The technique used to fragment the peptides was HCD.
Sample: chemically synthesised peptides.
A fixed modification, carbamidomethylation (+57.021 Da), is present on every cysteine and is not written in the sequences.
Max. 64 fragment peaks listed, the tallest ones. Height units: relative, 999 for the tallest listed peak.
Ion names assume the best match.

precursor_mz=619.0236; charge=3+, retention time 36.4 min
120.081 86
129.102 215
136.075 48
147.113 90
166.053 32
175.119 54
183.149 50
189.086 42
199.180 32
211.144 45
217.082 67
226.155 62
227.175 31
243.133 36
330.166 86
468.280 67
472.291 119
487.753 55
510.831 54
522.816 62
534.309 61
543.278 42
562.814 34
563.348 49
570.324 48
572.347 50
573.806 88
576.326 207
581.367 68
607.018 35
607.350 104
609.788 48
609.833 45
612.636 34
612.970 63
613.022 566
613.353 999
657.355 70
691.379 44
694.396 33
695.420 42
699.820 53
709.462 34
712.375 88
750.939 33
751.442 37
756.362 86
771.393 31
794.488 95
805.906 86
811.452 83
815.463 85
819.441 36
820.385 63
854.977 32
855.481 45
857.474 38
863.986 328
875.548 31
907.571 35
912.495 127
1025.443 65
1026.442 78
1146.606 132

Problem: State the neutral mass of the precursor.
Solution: That works out to 1854.049 Da: (m/z − 1.00728) × 3.

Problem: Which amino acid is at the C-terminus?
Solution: That is arginine (R).

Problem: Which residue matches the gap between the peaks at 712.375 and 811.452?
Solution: Subtraction gives 99.077, which matches the residue mass of valine (V) (99.068).

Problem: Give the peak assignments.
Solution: [(175.119, "y1 +R"), (712.375, "y5"), (811.452, "y6 +V"), (912.495, "y7 +T"), (1146.606, "y9 +PH"), (573.806, "y9²⁺"), (694.396, "y11²⁺ +KI"), (750.939, "y12²⁺ +L"), (815.463, "y13²⁺ +E"), (863.986, "y14²⁺ +P"), (576.326, "y14³⁺"), (226.155, "b2 +KP"), (468.280, "b4 +EL"), (709.462, "b6 +KI"), (472.291, "b8²⁺ +PH"), (522.816, "b9²⁺ +T"), (572.347, "b10²⁺ +V"), (854.977, "y14-H2O²⁺"), (855.481, "y14-NH3²⁺"), (563.348, "b10-H2O²⁺"), (613.022, "prec-H2O³⁺"), (613.353, "prec-NH3³⁺"), (183.149, "internal-IP-CO"), (211.144, "internal-IP"), (243.133, "internal-EL"), (581.367, "internal-PELKI"), (120.081, "F immonium"), (136.075, "Y immonium"), (751.442, "y12²⁺ 13C")]

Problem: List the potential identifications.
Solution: KPELKIPHTVNFYLR
Match confidence: 98%